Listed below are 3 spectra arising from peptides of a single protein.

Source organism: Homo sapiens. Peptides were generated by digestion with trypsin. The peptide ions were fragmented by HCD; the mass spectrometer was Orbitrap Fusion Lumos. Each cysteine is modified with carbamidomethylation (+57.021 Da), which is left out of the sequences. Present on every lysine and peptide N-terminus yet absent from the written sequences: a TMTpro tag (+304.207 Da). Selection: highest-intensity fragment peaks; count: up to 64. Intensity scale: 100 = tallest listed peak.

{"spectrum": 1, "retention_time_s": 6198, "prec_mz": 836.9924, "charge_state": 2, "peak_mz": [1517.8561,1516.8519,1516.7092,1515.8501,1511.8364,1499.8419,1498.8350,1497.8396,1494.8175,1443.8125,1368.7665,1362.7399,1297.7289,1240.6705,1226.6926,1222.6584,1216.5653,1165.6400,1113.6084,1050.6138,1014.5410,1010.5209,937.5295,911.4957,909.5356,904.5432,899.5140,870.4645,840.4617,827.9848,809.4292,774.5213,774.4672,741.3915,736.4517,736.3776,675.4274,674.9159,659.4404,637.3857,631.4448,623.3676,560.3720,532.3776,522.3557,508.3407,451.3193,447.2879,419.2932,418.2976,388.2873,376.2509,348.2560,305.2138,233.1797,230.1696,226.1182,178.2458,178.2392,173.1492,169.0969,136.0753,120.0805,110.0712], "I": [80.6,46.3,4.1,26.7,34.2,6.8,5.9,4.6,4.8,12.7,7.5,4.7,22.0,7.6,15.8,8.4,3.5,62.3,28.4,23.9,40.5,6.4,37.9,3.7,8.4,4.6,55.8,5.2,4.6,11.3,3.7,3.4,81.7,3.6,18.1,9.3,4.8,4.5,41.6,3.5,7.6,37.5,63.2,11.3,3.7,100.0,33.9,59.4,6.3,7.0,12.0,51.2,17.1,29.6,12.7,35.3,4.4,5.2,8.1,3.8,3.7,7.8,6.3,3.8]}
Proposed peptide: AALVDYLDGK
Estimated probability: 99%
Assignments: 136.0753 is Imm-Y, 305.2138 is intact tag, 348.2560 is a1, 376.2509 is b1, 419.2932 is a2, 447.2879 is b2, 451.3193 is y1, 508.3407 is y2, 532.3776 is a3, 560.3720 is b3, 623.3676 is y3, 631.4448 is a4, 659.4404 is b4, 736.4517 is y4, 774.4672 is b5, 827.9848 is p-H2O++, 899.5140 is y5, 909.5356 is a6, 937.5295 is b6, 1014.5410 is y6, 1050.6138 is b7, 1113.6084 is y7, 1165.6400 is b8, 1222.6584 is b9, 1226.6926 is y8, 1297.7289 is y9

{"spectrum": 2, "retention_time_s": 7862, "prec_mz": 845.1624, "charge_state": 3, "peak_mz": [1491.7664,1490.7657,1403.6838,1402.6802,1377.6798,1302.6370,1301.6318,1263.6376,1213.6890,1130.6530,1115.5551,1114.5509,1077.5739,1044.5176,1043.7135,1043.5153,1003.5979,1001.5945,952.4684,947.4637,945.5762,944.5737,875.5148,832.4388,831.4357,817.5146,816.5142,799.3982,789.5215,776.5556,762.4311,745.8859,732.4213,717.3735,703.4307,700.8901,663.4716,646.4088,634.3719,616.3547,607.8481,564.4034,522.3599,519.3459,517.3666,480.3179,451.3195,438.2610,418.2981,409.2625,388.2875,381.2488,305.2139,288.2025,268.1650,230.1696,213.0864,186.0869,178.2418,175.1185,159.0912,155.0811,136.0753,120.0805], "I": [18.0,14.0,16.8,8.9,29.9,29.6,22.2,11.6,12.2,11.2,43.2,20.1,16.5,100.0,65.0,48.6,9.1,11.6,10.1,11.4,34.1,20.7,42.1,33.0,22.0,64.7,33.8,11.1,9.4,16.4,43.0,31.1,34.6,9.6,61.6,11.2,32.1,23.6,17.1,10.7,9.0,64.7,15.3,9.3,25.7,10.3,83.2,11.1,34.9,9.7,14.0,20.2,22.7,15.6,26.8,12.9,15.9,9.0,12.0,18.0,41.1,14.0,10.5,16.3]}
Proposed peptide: TLDQISDADNIPGLLVLK
Estimated probability: 98%
Assignments: 268.1650 is internal IPG, 305.2139 is intact tag, 381.2488 is internal IPGL, 451.3195 is y1, 480.3179 is internal PGLLV, 519.3459 is b2, 522.3599 is y7++, 564.4034 is y2, 634.3719 is b3, 663.4716 is y3, 762.4311 is b4, 776.5556 is y4, 875.5148 is b5, 1043.7135 is y7, 1077.5739 is b7, 1263.6376 is b9, 1377.6798 is b10, 1490.7657 is b11, 1491.7664 is b11 isotope
Apparently also in the isolation window: LVEGLQGQTWAPDWVEELR (3+), giving 175.1185 is y1, 288.2025 is y2, 517.3666 is b2, 646.4088 is b3, 703.4307 is b4, 816.5142 is b5, 831.4357 is y6, 944.5737 is b6, 1001.5945 is b7, 1043.5153 is y8, 1114.5509 is y9

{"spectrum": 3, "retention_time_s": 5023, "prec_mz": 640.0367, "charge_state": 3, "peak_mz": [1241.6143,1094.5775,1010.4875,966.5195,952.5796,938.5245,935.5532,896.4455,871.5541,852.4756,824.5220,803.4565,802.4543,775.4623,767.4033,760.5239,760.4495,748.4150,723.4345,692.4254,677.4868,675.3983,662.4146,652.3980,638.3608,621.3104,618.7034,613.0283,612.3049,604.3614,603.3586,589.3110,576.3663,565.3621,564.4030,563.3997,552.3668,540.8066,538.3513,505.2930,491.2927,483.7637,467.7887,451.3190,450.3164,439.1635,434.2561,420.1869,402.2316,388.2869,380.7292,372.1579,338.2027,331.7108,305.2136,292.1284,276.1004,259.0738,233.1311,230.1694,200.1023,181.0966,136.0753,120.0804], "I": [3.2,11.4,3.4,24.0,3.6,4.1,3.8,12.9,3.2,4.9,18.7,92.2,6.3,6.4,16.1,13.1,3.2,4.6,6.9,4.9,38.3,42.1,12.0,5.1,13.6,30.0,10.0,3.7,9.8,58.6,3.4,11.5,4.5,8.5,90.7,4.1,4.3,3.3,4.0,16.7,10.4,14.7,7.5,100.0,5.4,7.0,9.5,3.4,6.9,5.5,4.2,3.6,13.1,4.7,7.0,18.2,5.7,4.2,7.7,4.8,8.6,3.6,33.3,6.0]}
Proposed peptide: EAVAQYQM[Oxidation]IIK
Estimated probability: 99%
Assignments: 136.0753 is Imm-Y, 200.1023 is internal AQ, 276.1004 is internal QM[Oxidation], 292.1284 is internal QY, 305.2136 is intact tag, 420.1869 is internal QYQ, 434.2561 is b1, 439.1635 is internal YQM[Oxidation], 451.3190 is y1, 505.2930 is b2, 564.4030 is y2, 576.3663 is a3, 604.3614 is b3, 618.7034 is p-CH4SO+++, 675.3983 is b4, 677.4868 is y3, 760.5239 is y4-CH4SO, 775.4623 is a5, 803.4565 is b5, 824.5220 is y4, 935.5532 is y5-NH3, 938.5245 is a6, 952.5796 is y5, 966.5195 is b6, 1094.5775 is b7, 1241.6143 is b8

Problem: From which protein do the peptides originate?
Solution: Superkiller complex protein 3 (SKIC3, Q6PGP7).